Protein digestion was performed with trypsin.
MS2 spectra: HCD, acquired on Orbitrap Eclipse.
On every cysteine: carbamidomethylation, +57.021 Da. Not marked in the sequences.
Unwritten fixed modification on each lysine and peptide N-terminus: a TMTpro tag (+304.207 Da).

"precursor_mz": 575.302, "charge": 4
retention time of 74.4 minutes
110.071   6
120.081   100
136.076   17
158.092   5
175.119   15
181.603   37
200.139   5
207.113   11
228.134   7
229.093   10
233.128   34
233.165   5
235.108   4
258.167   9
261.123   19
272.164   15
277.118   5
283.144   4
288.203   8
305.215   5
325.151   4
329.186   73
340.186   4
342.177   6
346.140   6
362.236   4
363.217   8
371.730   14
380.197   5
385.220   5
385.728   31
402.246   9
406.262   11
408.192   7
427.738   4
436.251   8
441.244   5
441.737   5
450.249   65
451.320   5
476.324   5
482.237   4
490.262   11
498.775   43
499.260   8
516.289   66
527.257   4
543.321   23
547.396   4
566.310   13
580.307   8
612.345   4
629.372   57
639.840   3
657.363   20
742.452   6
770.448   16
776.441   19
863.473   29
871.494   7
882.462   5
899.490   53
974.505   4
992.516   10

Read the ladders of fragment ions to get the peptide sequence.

Precursor neutral mass is 2297.179 Da (m/z 575.302, charge state 4+).

y fragments, read from the C-terminus, starting with one water and one proton (19.018):
y1 175.119: +156.101 = R
y2 288.203: +113.084 = L/I
y3 402.246: +114.043 = N
y4 516.289: +114.043 = N
y5 629.372: +113.083 = L/I
y6 776.441: +147.069 = F
y7 863.473: +87.032 = S
y8 992.516: +129.043 = E
Between the last y ion and the whole peptide (MH+): 1305.67 = residues left unassigned

Reading from the N-terminal end, the b series starts at a proton (1.007):
b1 406.262: +405.255 = T with the terminal +304.21
b2 543.321: +137.059 = H
b3 657.363: +114.042 = N
b4 770.448: +113.085 = L/I
b5 899.490: +129.042 = E

From b 899.490, y 992.516 and the neutral mass: 407.19 = residues left unassigned

These steps get as far as THNLE<407.19>ESFLNNLR, leaving the gaps open. I and L are not distinguished.

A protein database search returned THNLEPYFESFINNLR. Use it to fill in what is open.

PYF accounts for the 407.19 gap (calc. 407.185).
Calculated mass 2297.177 Da; observed 2297.179 Da.

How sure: 99%
What each peak is: 110.07 -> imm(H); 120.08 -> imm(F); 136.08 -> imm(Y); 158.09 -> y1-NH3; 175.12 -> y1; 200.14 -> internal NL-CO; 207.11 -> internal SF-CO; 228.13 -> internal NL; 229.09 -> internal NN; 233.13 -> internal PY-CO; 235.11 -> internal SF; 261.12 -> internal PY; 272.16 -> b2++; 277.12 -> internal FE; 288.20 -> y2; 305.22 -> intact tag; 329.19 -> b3++; 340.19 -> internal LEP; 342.18 -> internal INN; 385.22 -> y3-NH3; 385.73 -> b4++; 402.25 -> y3; 406.26 -> b1; 408.19 -> internal PYF; 441.24 -> b5-H2O++; 441.74 -> b5-NH3++; 450.25 -> b5++; 490.26 -> b6-NH3++; 498.78 -> b6++; 499.26 -> y4-NH3; 516.29 -> y4; 543.32 -> b2; 580.31 -> b7++; 612.35 -> y5-NH3; 629.37 -> y5; 657.36 -> b3; 742.45 -> a4; 770.45 -> b4; 776.44 -> y6; 863.47 -> y7; 871.49 -> a5; 882.46 -> b5-NH3; 899.49 -> b5; 974.51 -> y8-H2O; 992.52 -> y8